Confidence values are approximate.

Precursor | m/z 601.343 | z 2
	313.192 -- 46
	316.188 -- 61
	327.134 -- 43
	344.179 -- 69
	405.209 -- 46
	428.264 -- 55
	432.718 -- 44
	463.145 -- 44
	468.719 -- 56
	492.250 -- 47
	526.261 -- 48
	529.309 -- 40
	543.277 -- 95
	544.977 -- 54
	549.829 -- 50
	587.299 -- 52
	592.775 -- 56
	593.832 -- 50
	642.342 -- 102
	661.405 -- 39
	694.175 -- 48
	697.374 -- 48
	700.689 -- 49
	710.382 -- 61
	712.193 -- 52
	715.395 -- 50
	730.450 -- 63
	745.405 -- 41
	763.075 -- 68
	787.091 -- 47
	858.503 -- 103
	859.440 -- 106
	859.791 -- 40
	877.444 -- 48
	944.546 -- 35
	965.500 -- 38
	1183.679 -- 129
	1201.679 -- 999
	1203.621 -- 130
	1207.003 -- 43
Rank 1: K[hydroxyisobutyryl]EQAVTLAQK
Estimated confidence: 40%
Lower-ranked matches: nothing close
Assigned peaks: a2 (316.188) | b2 (344.179) | b4-NH3 (526.261) | b4 (543.277) | b5 (642.342) | y7 (730.450) | y8 (858.503) | prec (1201.679)

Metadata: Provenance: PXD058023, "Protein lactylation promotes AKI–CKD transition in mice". Sampled organism(s): Mus musculus. The sample: material: kidney. Proteins were subjected to digestion with trypsin. Measurements were performed with timsTOF Pro as the instrument. Fragments with a clear isotope pattern were recalculated as singly charged ions.